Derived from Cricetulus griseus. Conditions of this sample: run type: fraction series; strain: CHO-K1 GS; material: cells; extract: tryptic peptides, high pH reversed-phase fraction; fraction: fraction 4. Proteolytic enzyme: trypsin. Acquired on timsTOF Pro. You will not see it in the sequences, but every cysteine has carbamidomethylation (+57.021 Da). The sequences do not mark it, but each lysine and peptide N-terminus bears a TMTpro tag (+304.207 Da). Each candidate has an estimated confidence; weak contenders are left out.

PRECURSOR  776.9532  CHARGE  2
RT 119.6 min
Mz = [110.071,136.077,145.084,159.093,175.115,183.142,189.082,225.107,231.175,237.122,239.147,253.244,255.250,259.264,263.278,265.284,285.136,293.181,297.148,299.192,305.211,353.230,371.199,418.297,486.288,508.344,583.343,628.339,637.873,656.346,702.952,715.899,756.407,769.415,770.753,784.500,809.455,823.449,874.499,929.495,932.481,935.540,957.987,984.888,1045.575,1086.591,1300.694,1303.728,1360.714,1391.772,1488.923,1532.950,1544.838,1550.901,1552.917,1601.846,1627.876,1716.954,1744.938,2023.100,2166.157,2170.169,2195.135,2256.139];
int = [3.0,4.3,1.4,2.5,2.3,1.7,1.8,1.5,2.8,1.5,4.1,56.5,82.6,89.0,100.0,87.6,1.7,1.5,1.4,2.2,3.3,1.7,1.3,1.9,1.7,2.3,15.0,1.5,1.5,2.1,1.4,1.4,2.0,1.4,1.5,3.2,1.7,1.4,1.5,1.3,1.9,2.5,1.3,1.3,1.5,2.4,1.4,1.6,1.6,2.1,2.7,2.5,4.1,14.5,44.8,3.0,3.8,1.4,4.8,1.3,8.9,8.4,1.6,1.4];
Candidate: none found